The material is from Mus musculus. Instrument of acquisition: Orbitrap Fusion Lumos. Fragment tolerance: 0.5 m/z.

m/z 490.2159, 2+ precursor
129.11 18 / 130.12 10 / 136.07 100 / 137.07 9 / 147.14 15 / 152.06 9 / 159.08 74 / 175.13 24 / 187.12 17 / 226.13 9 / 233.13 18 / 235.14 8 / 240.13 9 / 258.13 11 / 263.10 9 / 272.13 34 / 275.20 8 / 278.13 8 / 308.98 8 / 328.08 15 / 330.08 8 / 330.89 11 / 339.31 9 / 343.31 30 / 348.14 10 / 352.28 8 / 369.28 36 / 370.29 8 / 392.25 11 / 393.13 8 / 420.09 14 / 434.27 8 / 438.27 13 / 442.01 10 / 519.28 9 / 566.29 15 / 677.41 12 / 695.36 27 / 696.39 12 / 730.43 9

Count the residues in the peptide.
8 amino acid residues.

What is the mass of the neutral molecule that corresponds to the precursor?
978.417 Da, which is the difference m/z − 1.00728 multiplied by 2.

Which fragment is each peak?
175.13 y1 +R, 272.13 y2 +P, 369.28 y3 +P, 187.12 b2 +SV, 352.28 y3-NH3, 438.27 y4-H3PO4, 519.28 y4-NH3, 566.29 y5-H3PO4, 695.36 y6-H3PO4, 159.08 a2, 370.29 y3 M+1, 696.39 y6-H3PO4 M+1

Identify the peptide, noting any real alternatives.
1) SVEQS[Phospho]PPR	0.99